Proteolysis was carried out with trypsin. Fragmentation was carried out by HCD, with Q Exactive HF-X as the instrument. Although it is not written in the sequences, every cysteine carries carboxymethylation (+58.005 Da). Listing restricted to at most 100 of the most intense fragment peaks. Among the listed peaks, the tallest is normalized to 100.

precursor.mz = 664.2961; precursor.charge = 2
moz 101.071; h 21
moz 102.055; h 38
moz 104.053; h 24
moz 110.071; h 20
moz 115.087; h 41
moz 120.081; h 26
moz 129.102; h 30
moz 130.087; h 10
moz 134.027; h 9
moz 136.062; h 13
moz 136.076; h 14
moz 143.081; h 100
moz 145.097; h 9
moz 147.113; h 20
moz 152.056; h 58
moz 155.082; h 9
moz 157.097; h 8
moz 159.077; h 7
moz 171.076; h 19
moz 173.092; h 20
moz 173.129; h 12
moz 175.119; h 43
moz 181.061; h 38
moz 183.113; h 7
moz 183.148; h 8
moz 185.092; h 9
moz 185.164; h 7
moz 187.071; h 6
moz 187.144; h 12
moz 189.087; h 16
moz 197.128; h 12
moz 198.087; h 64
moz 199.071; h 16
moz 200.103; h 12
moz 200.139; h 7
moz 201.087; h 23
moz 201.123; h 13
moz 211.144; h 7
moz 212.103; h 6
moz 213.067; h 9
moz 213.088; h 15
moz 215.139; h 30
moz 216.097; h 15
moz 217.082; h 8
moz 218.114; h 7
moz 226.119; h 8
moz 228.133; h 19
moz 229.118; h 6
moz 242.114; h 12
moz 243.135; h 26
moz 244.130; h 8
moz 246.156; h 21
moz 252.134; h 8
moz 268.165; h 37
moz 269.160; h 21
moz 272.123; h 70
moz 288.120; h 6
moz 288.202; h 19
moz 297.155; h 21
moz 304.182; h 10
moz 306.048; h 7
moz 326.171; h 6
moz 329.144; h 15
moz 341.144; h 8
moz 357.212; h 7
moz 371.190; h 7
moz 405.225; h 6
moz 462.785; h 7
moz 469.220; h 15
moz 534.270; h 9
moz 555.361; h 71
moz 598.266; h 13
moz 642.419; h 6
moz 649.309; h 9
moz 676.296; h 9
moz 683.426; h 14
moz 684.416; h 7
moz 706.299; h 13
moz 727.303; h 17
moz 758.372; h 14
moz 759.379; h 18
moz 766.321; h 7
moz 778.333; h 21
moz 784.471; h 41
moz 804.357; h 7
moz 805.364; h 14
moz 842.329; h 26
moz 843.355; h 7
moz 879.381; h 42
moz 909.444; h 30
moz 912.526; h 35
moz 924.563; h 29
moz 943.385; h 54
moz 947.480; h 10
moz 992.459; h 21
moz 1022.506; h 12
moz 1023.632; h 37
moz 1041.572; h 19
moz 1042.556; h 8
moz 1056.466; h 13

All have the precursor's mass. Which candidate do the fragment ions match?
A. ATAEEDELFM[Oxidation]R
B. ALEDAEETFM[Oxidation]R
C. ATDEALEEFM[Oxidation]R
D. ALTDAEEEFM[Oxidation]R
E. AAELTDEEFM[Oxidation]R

E, sequence AAELTDEEFM[Oxidation]R. b and y ions matched to peaks: 4 for A, 2 for B, 6 for C, 4 for D and 9 for E.

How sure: 99%
Fragment annotation:
102.055  imm(E)
104.053  imm(M)
115.087  a2
120.081  imm(F)
143.081  b2
175.119  y1
244.130  a3
272.123  b3
405.225  y3-CH4SO
469.220  y3
534.270  y4-CH4SO
598.266  y4
727.303  y5
778.333  y6-CH4SO
842.329  y6
879.381  y7-CH4SO
943.385  y7
1056.466  y8
Likely co-fragmented peptide: ATLEQTQPAVLR, 2+, precursor 663.87. Ions: b2 173.092, y2 288.202, y5 555.361, y7 784.471, y8 912.526, y9 1041.572